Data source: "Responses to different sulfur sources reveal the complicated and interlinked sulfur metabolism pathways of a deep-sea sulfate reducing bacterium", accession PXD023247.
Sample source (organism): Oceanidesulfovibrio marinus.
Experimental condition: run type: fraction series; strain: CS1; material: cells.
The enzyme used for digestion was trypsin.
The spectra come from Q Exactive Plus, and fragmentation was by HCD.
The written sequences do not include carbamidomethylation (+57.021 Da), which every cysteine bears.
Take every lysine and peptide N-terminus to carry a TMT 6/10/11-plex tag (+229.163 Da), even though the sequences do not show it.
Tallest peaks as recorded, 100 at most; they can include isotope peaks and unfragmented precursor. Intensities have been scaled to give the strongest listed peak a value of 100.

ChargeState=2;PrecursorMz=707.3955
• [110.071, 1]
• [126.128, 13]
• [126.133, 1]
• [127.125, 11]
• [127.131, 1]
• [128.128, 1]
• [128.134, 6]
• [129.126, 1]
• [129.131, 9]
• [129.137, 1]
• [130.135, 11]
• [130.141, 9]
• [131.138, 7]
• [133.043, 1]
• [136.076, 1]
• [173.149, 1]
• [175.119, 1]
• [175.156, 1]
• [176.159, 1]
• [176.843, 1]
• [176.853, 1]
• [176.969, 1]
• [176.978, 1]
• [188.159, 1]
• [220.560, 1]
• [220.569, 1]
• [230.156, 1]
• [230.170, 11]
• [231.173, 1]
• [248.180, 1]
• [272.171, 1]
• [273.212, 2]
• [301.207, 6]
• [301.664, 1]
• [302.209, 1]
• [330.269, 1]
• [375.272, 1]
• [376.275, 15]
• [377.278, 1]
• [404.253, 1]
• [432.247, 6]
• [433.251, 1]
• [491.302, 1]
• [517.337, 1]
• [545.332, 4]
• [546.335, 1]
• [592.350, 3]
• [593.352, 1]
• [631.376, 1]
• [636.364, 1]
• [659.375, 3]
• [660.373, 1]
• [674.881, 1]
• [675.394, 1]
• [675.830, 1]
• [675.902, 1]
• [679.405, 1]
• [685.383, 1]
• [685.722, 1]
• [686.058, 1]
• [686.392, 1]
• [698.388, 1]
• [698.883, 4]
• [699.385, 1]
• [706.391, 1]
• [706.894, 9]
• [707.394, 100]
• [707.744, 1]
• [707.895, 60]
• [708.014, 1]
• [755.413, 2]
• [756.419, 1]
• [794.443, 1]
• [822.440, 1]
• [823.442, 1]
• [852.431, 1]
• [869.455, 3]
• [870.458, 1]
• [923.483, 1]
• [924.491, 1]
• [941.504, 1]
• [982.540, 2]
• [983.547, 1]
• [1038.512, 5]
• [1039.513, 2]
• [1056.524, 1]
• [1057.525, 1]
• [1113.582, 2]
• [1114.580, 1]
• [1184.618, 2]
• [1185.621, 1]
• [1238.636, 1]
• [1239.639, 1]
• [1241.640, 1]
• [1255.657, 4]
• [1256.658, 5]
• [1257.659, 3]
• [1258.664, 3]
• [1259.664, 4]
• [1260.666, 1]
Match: AMLNYTDK
How sure: firm
Mods: only the fixed ones
Elemental formula: C57[13C]8H106N12[15N]2O18S
Calculated mass: 1412.7739 Da
Precursor mass error: +1.8 ppm
Explained intensity: 86%
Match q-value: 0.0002
Residues the ladder does not order: none
Peak assignments:
y1: 376.275
y2: 491.302
y3: 592.350
y4: 755.413
y5: 869.455
y6: 982.540
y7: 1113.582
b1: 301.207
b2: 432.247
b3: 545.332
b4: 659.375
b5: 822.440
b6: 923.483
b7: 1038.512
y5-NH3: 852.431
a1: 273.212
a2: 404.253
a3: 517.337
a4: 631.376
a5: 794.443
p-H2O^2+: 698.388
p-NH3^2+: 698.883
p^2+: 707.394
immonium Y: 136.076
intact tag: 230.170
reporter ion: 126.128
reporter ion: 126.133
reporter ion: 127.125
reporter ion: 127.131
reporter ion: 128.128
reporter ion: 128.134
reporter ion: 129.126
reporter ion: 129.131
reporter ion: 129.137
reporter ion: 130.135
reporter ion: 130.141
reporter ion: 131.138
intact tag isotope: 231.173
b1 isotope: 302.209
y1 isotope: 377.278
b2 isotope: 433.251
b3 isotope: 546.335
y3 isotope: 593.352
b4 isotope: 660.373
p-NH3^2+ isotope: 699.385
p^2+ isotope: 707.895
y4 isotope: 756.419
b5 isotope: 823.442
y5 isotope: 870.458
b6 isotope: 924.491
y6 isotope: 983.547
b7 isotope: 1039.513
y7 isotope: 1114.580